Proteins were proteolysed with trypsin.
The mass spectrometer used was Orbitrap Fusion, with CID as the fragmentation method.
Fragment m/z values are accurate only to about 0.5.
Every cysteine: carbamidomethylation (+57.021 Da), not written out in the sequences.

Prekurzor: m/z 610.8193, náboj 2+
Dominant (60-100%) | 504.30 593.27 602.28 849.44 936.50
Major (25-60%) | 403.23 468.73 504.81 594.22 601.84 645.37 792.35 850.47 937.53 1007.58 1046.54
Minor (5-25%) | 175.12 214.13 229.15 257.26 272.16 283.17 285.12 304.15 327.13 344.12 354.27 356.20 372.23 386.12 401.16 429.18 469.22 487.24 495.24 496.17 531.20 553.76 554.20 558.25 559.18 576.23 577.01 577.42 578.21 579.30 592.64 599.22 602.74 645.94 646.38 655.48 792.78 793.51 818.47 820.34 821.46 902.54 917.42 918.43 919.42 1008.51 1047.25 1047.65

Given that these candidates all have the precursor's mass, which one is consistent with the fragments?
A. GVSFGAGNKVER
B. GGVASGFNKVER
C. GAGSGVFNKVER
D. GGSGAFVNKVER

B = GGVASGFNKVER. Series b and y, matched ions: 9 for A, 20 for B, 11 for C and 11 for D.

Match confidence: 99%
Assigned peaks: 175.12 y1, 304.15 y2, 403.23 y3, 531.20 y4, 645.37 y5, 792.35 y6, 849.44 y7, 936.50 y8, 468.73 y8(2+), 1007.58 y9, 504.30 y9(2+), 553.76 y10(2+), 214.13 b3, 285.12 b4, 372.23 b5, 429.18 b6, 576.23 b7, 818.47 b9, 917.42 b10, 1046.54 b11, 386.12 y3-17, 354.27 b5-18, 558.25 b7-18, 344.12 a5, 602.28 parent-18(2+), 559.18 b7-18 13C, 850.47 y7 13C, 937.53 y8 13C, 1008.51 y9 13C